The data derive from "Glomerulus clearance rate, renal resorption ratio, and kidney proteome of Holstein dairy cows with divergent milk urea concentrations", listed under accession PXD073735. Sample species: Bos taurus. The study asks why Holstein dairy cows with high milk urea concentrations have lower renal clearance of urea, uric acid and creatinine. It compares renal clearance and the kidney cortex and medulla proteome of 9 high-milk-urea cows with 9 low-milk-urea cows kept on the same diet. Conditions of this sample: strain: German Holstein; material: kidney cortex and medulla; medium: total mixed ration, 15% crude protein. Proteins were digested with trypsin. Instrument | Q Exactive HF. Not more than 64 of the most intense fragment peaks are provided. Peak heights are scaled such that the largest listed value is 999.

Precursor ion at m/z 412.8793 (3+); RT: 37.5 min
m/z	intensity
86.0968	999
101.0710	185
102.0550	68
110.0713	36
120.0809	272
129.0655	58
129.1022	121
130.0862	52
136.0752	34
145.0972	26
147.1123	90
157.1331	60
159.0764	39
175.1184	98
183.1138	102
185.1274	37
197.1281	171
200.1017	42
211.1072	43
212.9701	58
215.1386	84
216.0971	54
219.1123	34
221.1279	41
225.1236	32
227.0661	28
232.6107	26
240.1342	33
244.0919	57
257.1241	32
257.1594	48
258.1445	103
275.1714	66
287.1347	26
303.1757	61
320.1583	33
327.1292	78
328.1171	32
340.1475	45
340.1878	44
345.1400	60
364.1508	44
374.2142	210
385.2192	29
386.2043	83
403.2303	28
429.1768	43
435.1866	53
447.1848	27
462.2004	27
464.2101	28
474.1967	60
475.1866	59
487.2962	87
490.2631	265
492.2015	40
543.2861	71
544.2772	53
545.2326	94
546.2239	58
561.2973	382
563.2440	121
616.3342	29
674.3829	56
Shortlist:
1) QDTFALASQQK	confident
Mods: none
Calculated mass: 1235.6146 Da
Mass error: +1.2 ppm
Matched intensity: 71%
Bonds covered: 8 of 10
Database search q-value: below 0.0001
Protein's organism: Bos taurus
Neutral mass: 1235.616 Da
Peak assignments: immonium L/I at 86.0968, a1 at 101.0710, immonium F at 120.0809, y1-H2O at 129.1022, y1-NH3 at 130.0862, y1 at 147.1123, internal-AL-CO at 157.1331, internal-AS at 159.0764, internal-AL at 185.1274, a2 at 216.0971, internal-FA at 219.1123, b2-NH3 at 227.0661, b2 at 244.0919, internal-QQ at 257.1241, y2-H2O at 257.1594, y2-NH3 at 258.1445, y2 at 275.1714, internal-ASQ at 287.1347, internal-TFA at 320.1583, b3-H2O at 327.1292, b3-NH3 at 328.1171, b3 at 345.1400, internal-DTF at 364.1508, y3-H2O at 385.2192, y3-NH3 at 386.2043, y3 at 403.2303, internal-DTFA at 435.1866, b4-H2O at 474.1967, b4-NH3 at 475.1866, y4 at 490.2631, y5-H2O at 543.2861, y5-NH3 at 544.2772, b5-H2O at 545.2326, b5-NH3 at 546.2239, y5 at 561.2973, b5 at 563.2440, y6 at 674.3829